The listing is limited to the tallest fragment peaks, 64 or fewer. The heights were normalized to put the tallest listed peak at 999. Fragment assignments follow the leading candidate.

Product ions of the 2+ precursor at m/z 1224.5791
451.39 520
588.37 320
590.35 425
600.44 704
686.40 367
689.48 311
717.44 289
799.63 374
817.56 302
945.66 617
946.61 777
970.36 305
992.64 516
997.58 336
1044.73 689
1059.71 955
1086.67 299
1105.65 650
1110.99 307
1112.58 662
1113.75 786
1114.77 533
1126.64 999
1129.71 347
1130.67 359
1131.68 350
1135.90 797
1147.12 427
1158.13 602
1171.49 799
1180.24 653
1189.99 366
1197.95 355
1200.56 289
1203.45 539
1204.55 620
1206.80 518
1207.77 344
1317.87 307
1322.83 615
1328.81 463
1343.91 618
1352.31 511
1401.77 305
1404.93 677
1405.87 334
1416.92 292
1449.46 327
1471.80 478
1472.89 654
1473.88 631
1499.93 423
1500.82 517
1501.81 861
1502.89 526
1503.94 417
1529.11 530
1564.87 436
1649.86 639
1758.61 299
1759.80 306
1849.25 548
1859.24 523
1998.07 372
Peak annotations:
451.39  y3 +FER
997.58  y8
1126.64  y9 +E
1328.81  y11 +SD
1649.86  y14 +GTY
686.40  b3 +(tmtpro)-YSM
799.63  b4 +L
1322.83  b9
1998.07  b15
Best candidate: (tmtpro)-YSMLGTYSDEFGNLDFER
Reliability: probable, 90%
PTMs: a TMTpro tag on the N-terminus; Precursor mass error: +6.6 ppm; Explained intensity: 15%; Bonds covered: 6 of 17; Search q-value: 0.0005; Protein match: DNA helicase MCM8 (MCM8, Q9UJA3); Species: Homo sapiens; Stretches of unproven order: Y1-M3, G5-Y7, S8-D9, F11-D15, F16-R18

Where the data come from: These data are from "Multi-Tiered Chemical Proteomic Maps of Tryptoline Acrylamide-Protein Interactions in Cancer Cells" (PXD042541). Sampled organism(s): Homo sapiens. Enzyme used for proteolysis: trypsin. Frag. method: CID. Fragment masses are of low resolution, good to about 0.5 m/z.